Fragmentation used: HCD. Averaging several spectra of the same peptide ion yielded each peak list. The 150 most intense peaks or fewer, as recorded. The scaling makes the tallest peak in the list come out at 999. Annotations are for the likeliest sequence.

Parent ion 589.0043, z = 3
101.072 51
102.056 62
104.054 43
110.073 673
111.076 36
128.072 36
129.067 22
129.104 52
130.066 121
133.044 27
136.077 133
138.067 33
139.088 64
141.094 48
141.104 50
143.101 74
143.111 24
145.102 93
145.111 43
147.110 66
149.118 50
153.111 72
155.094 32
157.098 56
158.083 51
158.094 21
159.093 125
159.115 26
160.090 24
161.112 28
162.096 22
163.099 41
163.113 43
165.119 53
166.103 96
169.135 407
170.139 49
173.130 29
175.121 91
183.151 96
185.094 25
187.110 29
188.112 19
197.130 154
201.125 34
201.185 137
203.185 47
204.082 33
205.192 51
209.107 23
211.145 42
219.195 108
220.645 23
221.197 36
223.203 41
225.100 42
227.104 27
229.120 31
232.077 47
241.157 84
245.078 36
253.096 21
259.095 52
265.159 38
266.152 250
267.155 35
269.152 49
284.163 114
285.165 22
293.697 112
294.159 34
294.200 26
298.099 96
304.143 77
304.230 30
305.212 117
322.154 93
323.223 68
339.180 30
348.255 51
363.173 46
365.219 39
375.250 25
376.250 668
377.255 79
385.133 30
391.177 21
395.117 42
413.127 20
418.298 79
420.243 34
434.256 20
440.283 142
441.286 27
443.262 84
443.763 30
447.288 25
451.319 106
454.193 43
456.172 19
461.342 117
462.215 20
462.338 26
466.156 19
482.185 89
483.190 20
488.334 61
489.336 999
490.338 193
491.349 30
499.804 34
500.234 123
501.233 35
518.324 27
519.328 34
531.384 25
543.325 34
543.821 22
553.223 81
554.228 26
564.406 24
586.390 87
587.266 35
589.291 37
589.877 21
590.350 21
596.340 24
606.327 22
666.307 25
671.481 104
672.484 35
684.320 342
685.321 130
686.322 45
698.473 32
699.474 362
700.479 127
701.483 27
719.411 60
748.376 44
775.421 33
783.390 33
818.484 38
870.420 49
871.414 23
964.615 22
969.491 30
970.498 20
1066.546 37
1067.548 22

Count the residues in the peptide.
Residues: 14.

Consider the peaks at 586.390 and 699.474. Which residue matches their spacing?
Subtraction gives 113.084, which matches the residue mass of leucine or isoleucine (L/I) (113.084).

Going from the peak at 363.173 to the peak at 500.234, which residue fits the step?
The step is 137.061; histidine (H) has residue mass 137.059 and matches it.

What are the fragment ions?
363.17 y(3) +C[Carbamidomethyl]AL; 500.23 y(4) +H; 587.27 y(5) +S; 684.32 y(6) +P; 783.39 y(7) +V; 870.42 y(8) +S; 969.49 y(9) +V; 1066.55 y(10) +P; 376.25 b(1) +[iTRAQ8plex]-A; 489.34 b(2) +L; 586.39 b(3) +P; 699.47 b(4) +L; 666.31 y(6)-H2O; 964.62 b(7)-H2O; 348.26 a(1); 461.34 a(2); 671.48 a(4); 266.15 int PVS-H2O; 284.16 int PVS; 304.14 int PSH-H2O; 322.15 int PSH; 385.13 int SHC[Carbamidomethyl]; 456.17 int SHC[Carbamidomethyl]A; 482.19 int PSHC[Carbamidomethyl]; 553.22 int PSHC[Carbamidomethyl]A; 110.07 H immonium; 133.04 C(cam) immonium; 305.21 cleaved tag; 111.08 H immonium 13C; 267.16 int PVS-H2O 13C; 285.17 int PVS 13C; 377.26 b(1) 13C; 462.34 a(2) 13C; 483.19 int PSHC[Carbamidomethyl] 13C; 490.34 b(2) 13C; 491.35 b(2) 13C2; 501.23 y(4) 13C; 554.23 int PSHC[Carbamidomethyl]A 13C; 672.48 a(4) 13C; 685.32 y(6) 13C; 686.32 y(6) 13C2; 700.48 b(4) 13C; 701.48 b(4) 13C2; 871.41 y(8) 13C; 970.50 y(9) 13C; 1067.55 y(10) 13C

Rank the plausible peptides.
[iTRAQ8plex]-ALPLPVSVPSHC[Carbamidomethyl]AL - 99%

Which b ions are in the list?
b1, b2, b3 and b4.

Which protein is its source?
Malonyl CoA-acyl carrier protein transacylase (fabD, P0AAI9), residues 191 to 204.